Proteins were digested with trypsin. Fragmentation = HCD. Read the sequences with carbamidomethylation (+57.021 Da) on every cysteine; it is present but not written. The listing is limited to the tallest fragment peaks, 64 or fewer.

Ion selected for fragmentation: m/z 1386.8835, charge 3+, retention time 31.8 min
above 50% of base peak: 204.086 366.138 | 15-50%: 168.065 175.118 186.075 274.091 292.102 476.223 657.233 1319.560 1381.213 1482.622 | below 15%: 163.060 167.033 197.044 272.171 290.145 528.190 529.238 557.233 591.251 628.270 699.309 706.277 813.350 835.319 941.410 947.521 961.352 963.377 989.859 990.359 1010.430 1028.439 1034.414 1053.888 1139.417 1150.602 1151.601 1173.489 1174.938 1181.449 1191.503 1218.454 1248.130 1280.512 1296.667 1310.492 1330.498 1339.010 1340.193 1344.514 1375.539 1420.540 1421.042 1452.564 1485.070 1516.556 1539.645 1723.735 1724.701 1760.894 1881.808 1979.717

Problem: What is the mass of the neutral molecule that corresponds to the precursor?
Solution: 4157.629 Da, i.e. (m/z − 1.00728) × 3.

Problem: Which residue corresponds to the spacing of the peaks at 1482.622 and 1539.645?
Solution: With a residue mass of 57.021, glycine (G) matches the gap of 57.023.

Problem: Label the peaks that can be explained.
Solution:
- y1, 175.118
- y2, 290.145
- y3, 476.223
- y4, 591.251
- y5, 706.277
- y6, 835.319
- y7, 963.377
- y8, 1034.414
- y9, 1181.449
- y10, 1344.514
- y12, 1516.556
- y17++, 961.352
- y18++, 989.859
- y20++, 1053.888
- y22++, 1139.417
- y23++, 1174.938
- y24++, 1218.454
- y26++, 1310.492
- y27++, 1339.010
- y28++, 1420.540
- b4, 557.233
- b5, 628.270
- b6, 699.309
- b7, 813.350
- b8, 941.410
- b9, 1028.439
- b10, 1191.503
- b11, 1319.560
- b12, 1482.622
- b13, 1539.645
- b15, 1723.735
- b17, 1881.808
- y10-CH4SO, 1280.512
- y12-CH4SO, 1452.564
- y27-NH3++, 1330.498
- b9-H2O, 1010.430
- b10-H2O, 1173.489
- a4, 529.238
- parent-NH3+++, 1381.213
- y18++ iso1, 990.359
- y28++ iso1, 1421.042

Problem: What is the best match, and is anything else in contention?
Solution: (ac)-VDYHAANQSYQYGPSSAGNGAGGGGSM(ox)GDYM(ox)AQEDDWDR [near certain, 99%]

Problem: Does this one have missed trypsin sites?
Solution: There are none.

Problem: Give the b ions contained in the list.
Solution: b4, b5, b6, b7, b8, b9, b10, b11, b12, b13, b15 and b17.

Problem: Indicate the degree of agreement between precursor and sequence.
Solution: The error is -0.3 ppm, given a calculated m/z of 1386.8840.

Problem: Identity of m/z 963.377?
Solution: The signal at m/z 963.377 is annotated y7: the last 7 residues (QEDDWDR), charge 1+.